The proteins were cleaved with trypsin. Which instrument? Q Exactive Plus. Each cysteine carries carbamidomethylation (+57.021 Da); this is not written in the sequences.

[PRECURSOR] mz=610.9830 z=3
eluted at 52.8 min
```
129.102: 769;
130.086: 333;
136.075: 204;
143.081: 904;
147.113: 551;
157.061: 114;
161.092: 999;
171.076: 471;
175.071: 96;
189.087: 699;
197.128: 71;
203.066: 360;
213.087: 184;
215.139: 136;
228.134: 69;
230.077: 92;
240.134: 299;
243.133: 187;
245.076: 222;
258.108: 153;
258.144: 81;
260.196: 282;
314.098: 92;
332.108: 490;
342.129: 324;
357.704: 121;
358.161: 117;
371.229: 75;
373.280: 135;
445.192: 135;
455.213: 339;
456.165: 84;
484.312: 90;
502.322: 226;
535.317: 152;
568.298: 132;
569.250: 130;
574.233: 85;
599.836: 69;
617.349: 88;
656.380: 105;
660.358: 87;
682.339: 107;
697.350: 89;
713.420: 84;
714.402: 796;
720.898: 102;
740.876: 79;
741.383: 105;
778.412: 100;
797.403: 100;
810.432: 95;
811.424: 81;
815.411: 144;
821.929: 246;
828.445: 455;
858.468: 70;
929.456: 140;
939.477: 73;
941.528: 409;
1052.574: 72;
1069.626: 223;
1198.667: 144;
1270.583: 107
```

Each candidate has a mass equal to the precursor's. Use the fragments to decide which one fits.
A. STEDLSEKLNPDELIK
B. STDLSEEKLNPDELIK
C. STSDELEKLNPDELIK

C fits best. Looking at matched b and y ions, we get 15 for A, 15 for B and 18 for C.

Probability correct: 99%
Labelled peaks:
147.113 y1
260.196 y2
373.280 y3
502.322 y4
617.349 y5
714.402 y6
357.704 y6 2+
828.445 y7
941.528 y8
1069.626 y9
535.317 y9 2+
1198.667 y10
599.836 y10 2+
656.380 y11 2+
720.898 y12 2+
778.412 y13 2+
821.929 y14 2+
189.087 b2
129.102 y1-H2O
130.086 y1-NH3
484.312 y4-H2O
810.432 y7-H2O
811.424 y7-NH3
171.076 b2-H2O
258.108 b3-H2O
161.092 a2
175.071 int SD-CO
203.066 int SD
213.087 int PD
215.139 int EL-CO
228.134 int LN
240.134 int EK-H2O
243.133 int EL
245.076 int DE
258.144 int EK
314.098 int SDE-H2O
332.108 int SDE
342.129 int PDE
358.161 int DEL
371.229 int LEK
445.192 int SDEL
455.213 int PDEL
568.298 int PDELI